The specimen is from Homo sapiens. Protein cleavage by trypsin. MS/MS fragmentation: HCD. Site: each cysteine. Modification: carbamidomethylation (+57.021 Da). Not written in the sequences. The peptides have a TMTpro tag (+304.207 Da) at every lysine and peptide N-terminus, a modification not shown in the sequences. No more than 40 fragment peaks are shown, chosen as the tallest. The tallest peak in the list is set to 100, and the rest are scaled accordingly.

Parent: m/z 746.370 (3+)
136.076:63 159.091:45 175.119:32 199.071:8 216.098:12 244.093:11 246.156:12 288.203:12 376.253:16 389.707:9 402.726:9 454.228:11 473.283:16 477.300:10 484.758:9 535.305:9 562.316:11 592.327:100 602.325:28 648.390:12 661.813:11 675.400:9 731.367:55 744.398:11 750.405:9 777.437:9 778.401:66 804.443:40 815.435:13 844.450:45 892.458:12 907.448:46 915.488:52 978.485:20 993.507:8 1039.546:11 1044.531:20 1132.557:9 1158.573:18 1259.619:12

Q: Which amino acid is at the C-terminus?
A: R, that is, arginine.

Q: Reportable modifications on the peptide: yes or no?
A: None.

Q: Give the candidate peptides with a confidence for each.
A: ATDWEATNEAIEEQVAR
Assignment confidence: confident
Other candidates: -

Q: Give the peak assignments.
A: y1 175.119, y2 246.156, y4 473.283, y5 602.325, y6 731.367, y7 844.450, y8 915.488, y9 1044.531, y10 1158.573, y11 1259.619, b1 376.253, b2 477.300, b3 592.327, b4 778.401, b5 907.448, b6 978.485, a4 750.405, internal-TN 216.098, internal-NE 244.093, W immonium 159.091

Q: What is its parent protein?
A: OTU domain-containing protein 5 (OTUD5, Q96G74), residues 388 to 404.